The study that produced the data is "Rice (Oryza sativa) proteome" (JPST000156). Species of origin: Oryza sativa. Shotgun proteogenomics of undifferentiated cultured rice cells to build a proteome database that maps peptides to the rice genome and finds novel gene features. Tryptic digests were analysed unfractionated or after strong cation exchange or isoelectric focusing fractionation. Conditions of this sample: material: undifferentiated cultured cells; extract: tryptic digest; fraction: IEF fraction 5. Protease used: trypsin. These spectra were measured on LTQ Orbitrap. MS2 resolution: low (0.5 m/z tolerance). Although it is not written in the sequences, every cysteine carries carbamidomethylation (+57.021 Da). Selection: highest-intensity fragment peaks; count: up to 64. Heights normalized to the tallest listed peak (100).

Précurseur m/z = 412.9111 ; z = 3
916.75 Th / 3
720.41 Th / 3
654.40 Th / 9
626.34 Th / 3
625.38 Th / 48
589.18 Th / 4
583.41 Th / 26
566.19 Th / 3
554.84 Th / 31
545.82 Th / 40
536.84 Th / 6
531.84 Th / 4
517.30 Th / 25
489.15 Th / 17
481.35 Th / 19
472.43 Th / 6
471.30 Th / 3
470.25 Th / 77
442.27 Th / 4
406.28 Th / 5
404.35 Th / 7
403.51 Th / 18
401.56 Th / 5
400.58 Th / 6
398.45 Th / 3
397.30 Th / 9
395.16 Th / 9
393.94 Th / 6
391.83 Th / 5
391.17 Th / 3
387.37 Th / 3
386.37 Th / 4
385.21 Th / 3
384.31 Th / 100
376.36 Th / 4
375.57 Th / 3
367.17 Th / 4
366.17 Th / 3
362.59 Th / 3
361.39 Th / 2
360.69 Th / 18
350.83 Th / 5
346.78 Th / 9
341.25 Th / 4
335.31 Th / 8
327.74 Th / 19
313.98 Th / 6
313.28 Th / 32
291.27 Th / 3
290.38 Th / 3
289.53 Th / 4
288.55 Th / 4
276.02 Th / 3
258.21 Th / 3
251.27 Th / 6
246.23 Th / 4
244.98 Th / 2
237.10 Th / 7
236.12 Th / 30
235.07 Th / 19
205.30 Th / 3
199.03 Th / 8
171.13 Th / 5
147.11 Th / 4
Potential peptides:
1. RLAELHLQEK, probability 99%
Formula: C54H93N17O16 | Error: +10.4 ppm | Bond coverage: 6 of 9 | Measured neutral mass: 1235.711 Da | Residues the ladder does not order: R1-A3, L7-Q8
Identified fragments:
* 384.31 = y6++
* 470.25 = b4+
* 545.82 = b9++
* 313.28 = a3+
* 236.12 = b4++
* 583.41 = b5+
* 517.30 = y4+
* 481.35 = b8++
* 327.74 = y5++
* 360.69 = b6++
* 654.40 = y5+
* 147.11 = y1+
* 341.25 = b3+
* 471.30 = b4+ isotope
* 258.21 = y2-H2O+
* 720.41 = b6+